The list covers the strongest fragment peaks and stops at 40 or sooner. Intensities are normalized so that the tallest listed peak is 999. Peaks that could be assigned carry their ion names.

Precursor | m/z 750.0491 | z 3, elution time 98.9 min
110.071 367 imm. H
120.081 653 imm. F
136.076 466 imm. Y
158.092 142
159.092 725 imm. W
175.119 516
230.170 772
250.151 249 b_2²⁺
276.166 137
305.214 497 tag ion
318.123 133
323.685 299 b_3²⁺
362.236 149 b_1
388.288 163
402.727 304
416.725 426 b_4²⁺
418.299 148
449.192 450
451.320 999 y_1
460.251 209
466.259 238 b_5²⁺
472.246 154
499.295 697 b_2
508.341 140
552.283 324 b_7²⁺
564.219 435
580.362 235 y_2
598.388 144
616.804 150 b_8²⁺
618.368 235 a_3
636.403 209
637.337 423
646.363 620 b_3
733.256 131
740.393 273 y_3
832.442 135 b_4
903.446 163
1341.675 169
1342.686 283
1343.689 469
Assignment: (+304.21)-GHFWVGDELYC(+57.02)EK(+304.21), probability 99%
Theoretical neutral mass: 2247.1280 Da | Mass error: -1.1 ppm | Bond coverage: 10 of 12 | Source protein: PDZ and LIM domain protein 2 (PDLIM2, Q96JY6) | Order taken from the database: G6-D7, L9-Y10

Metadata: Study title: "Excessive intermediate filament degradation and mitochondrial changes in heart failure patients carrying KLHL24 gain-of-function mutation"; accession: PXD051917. Biological source: Homo sapiens. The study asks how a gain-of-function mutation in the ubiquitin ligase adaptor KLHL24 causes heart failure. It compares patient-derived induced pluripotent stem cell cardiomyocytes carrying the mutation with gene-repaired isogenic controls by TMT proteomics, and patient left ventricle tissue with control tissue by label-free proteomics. Proteins were proteolysed with trypsin. Spectra from Orbitrap Exploris 480, fragmentation method HCD.